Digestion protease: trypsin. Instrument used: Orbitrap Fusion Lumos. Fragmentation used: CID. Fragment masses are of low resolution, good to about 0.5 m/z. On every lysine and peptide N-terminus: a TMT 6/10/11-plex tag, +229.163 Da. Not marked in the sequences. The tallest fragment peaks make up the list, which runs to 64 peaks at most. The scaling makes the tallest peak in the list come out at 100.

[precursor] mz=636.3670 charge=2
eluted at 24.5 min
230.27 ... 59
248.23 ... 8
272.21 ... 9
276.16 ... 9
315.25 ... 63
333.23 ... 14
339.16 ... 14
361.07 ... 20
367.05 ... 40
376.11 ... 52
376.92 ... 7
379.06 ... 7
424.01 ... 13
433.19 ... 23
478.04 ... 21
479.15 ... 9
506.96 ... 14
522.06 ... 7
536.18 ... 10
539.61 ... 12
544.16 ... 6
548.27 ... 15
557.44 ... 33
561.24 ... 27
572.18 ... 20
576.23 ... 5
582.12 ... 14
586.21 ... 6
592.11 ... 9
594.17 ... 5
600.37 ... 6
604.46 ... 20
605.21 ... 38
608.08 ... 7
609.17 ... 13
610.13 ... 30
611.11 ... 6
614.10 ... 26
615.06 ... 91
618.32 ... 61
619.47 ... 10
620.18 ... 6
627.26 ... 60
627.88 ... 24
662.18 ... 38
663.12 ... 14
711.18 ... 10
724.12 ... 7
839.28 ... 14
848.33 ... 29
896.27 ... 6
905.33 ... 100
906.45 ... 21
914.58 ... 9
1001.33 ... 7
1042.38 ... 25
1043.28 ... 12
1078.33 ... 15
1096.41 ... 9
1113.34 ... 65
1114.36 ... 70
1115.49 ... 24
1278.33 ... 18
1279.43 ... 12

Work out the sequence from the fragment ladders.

For precursor m/z 636.3670 and charge 2+: neutral mass 1270.719 Da.

Reading the y ions from the C-terminus, with water plus a proton (19.018) as the start:
y1 376.11: +357.09 = K(+229.16)
y2 433.19: +57.08 = G
y3 561.24: +128.05 = Q
y4 662.18: +100.94 = T
y5 848.33: +186.15 = W
y6 905.33: +57.00 = G
Step from the last y ion to MH+: 366.40 = H with the terminal +229.16

Here is the b series, read from the N-terminus and starting from a proton (1.007):
b1 367.05: +366.04 = H with the terminal +229.16
b2 424.01: +56.96 = G
b3 610.13: +186.12 = W
b4 711.18: +101.05 = T
b5 839.28: +128.10 = Q
b6 896.27: +56.99 = G
MH+ minus water minus the last b ion: 357.45 = K(+229.16)

The matched sequence, HGWTQGK, has a theoretical mass of 1270.719 Da.

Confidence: confident
Fragment ions: y1+ = 376.11 | y2+ = 433.19 | y3+ = 561.24 | y4+ = 662.18 | y5+ = 848.33 | y6+ = 905.33 | b1+ = 367.05 | b2+ = 424.01 | b3+ = 610.13 | b4+ = 711.18 | b5+ = 839.28 | b6+ = 896.27 | y3-NH3+ = 544.16 | b3-H2O+ = 592.11 | a1+ = 339.16 | a3+ = 582.12 | prec-H2O++ = 627.26 | y1+ 13C = 376.92 | b3+ 13C = 611.11 | y4+ 13C = 663.12 | y6+ 13C = 906.45